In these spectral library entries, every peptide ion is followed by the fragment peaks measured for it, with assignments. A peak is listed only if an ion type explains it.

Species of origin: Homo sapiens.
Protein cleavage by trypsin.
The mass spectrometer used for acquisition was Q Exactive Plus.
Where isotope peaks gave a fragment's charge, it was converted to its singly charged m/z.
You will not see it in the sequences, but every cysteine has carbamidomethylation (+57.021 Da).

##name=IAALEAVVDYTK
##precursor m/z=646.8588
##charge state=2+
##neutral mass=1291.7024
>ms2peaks
157.133: 63 [a2]
185.128: 100 [b2]
256.164: 51 [b3]
314.169: 9 [ALE internal]
411.224: 9 [y3]
625.316: 22 [y5]
724.388: 16 [y6]
795.418: 69 [y7]
924.458: 56 [y8]
1037.532: 23 [y9]
1108.583: 56 [y10]
Match probability: 99%

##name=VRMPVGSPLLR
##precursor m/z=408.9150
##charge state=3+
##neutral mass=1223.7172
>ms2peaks
104.053: 15 [immonium M]
120.081: 32 [b2-NH3(2+)]
175.119: 50 [y1]
194.111: 23 [b3(2+)]
239.150: 6 [b2-NH3]
249.673: 49 [y4(2+)]
256.176: 18 [b2]
288.203: 66 [y2]
312.696: 9 [y6-H2O(2+)]
387.217: 64 [b3]
401.287: 21 [y3]
402.911: 9 [prec-H2O(3+)]
403.239: 9 [prec-NH3(3+)]
498.338: 100 [y4]
583.339: 13 [b5]
585.370: 6 [y5]
624.378: 15 [y6-H2O]
640.365: 35 [b6]
642.392: 65 [y6]
Match probability: 99%

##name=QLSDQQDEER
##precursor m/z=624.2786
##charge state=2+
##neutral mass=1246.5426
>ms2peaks
101.071: 7 [a1]
175.119: 14 [y1]
214.154: 39 [a2]
224.137: 5 [b2-H2O]
242.149: 14 [b2]
304.159: 21 [y2]
312.153: 5 [b3-NH3]
433.204: 9 [y3]
495.189: 5 [y8-NH3(2+)]
548.228: 27 [y4]
676.286: 36 [y5]
804.345: 27 [y6]
919.362: 12 [y7]
1006.406: 100 [y8]
Match probability: 99%

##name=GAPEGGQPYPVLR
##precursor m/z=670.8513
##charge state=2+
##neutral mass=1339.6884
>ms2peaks
101.071: 3 [a2]
136.075: 2 [immonium Y]
169.097: 2 [AP internal]
175.119: 8 [y1]
199.107: 6 [PE-CO internal]
226.118: 2 [b3]
227.102: 16 [PE internal]
284.123: 5 [PEG internal]
341.145: 3 [PEGG internal]
355.162: 2 [b4]
469.203: 13 [b6]
484.323: 8 [y4]
579.246: 3 [b7-H2O]
597.261: 5 [b7]
597.818: 2 [y11-H2O(2+)]
598.307: 3 [y11-NH3(2+)]
744.439: 57 [y6]
872.499: 2 [y7]
986.540: 26 [y9]
1115.579: 6 [y10]
1212.636: 100 [y11]
Match probability: 99%

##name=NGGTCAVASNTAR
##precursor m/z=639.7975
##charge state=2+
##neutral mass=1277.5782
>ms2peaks
172.072: 33 [b2]
175.119: 11 [y1]
229.094: 12 [b3]
246.159: 4 [y2]
330.141: 11 [b4]
548.277: 30 [y5]
582.769: 7 [y12(2+)]
619.315: 100 [y6]
718.385: 75 [y7]
789.420: 66 [y8]
949.450: 61 [y9]
Match probability: 99%